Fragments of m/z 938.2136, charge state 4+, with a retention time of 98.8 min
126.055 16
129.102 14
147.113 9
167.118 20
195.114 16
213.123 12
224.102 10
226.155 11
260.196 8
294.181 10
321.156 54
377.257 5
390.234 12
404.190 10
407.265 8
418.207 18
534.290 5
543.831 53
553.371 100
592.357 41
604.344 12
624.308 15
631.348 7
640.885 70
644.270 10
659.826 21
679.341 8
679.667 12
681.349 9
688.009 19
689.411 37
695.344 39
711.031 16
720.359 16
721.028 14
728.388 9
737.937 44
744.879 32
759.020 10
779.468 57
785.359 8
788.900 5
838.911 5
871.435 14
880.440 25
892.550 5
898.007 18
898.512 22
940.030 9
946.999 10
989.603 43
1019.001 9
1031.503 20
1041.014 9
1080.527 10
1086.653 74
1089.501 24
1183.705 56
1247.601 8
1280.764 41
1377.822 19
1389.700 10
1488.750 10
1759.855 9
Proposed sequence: KPSKYPLC[+57.0215]SADAAVSTT[+79.9663]PPGS[+79.9663]PPPPPPLPEPPVLK [80%]; else KPSKYPLC[+57.0215]SADAAVS[+79.9663]TTPPGS[+79.9663]PPPPPPLPEPPVLK [10%]
From protein: Death-inducer obliterator 1 (DIDO1, Q9BTC0) | Location: 1240-1274 | Species: Homo sapiens
Fragment assignments (best match):
129.102	y1-18
147.113	y1
167.118	int PP-28
195.114	int PP
226.155	b2
260.196	y2
294.181	int PPV
390.234	y7^2+
407.265	int PPVL
534.290	int PPLPE
543.831	y10^2+
553.371	y5
592.357	y11^2+
604.344	b5
624.308	b11^2+
631.348	int PPPLPE
640.885	y12^2+
644.270	int PLC[+57.0215]SAD
659.826	b12^2+
689.411	y13^2+
695.344	b13^2+
737.937	y14^2+
744.879	b14^2+
779.468	y7
838.911	b16^2+
880.440	b17-98^2+
892.550	y8
898.007	y18-98^2+
898.512	y18-98^2+ isotope
946.999	y18^2+
989.603	y9
1086.653	y10
1089.501	b21-98^2+
1183.705	y11
1247.601	b11
1280.764	y12
1377.822	y13
1488.750	b14
1759.855	b17-98

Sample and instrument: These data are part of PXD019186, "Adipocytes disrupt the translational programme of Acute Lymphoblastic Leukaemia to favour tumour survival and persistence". Species: Homo sapiens. Experimental condition: strain: Nalm-6; material: leukaemia cells isolated from co-culture; health: acute lymphoblastic leukaemia; medium: RPMI 1640 with 10% FBS; extract: phosphopeptides (TiO2 enrichment). The digest was prepared with trypsin. MS/MS on Q Exactive, fragmentation by HCD.